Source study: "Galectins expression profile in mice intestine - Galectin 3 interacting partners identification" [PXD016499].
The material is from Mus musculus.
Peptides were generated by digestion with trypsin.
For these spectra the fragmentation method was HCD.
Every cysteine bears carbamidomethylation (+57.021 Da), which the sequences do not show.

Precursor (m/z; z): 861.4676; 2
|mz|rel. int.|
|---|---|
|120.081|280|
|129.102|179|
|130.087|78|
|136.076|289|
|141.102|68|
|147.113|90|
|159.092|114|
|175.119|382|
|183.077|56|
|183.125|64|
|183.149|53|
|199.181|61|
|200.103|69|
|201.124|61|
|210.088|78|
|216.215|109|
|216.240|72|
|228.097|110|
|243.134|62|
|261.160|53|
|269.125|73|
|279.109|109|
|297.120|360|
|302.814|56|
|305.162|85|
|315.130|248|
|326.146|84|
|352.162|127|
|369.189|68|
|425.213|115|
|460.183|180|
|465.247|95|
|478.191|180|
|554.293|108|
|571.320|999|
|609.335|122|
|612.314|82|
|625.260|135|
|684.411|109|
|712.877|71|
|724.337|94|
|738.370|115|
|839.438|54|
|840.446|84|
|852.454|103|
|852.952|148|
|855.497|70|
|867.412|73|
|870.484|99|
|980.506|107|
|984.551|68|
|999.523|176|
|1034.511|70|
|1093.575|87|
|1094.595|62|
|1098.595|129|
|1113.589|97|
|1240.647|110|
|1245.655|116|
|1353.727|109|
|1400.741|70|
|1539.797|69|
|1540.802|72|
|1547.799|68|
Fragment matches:
mz,ion
175.119,y1 +R
609.335,y5
738.370,y6 +E
867.412,y7 +E
980.506,y8 +L
1093.575,y9 +L
1240.647,y10 +F
1353.727,y11 +L
1539.797,y13 +GE
183.125,b1 +[Delta:H(2)C(2)]-R
369.189,b3 +GE
855.497,b7
984.551,b8 +E
1113.589,b9 +E
1400.741,b12 +SSI
1547.799,b13 +F
305.162,y2-17
425.213,y7-18^2+
352.162,b3-17
465.247,b4-17
612.314,b5-17
852.454,prec-18^2+
852.952,prec-17^2+
120.081,F immonium
1540.802,y13 M+1
Proposed peptide: [Delta:H(2)C(2)]-RGELFLLEESSIFR
Posterior probability: 0.90
PTMs: an acetaldehyde adduct on the N-terminus; Monoisotopic mass: 1720.9148 Da; Precursor mass error: +3.4 ppm; Bonds covered: 10 of 13; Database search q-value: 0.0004; From protein: Rho guanine nucleotide exchange factor 16 (Arhgef16, Q3U5C8); Protein's organism: Mus musculus; Neutral mass: 1720.921 Da; Residues the ladder does not order: G2-E3, S10-I12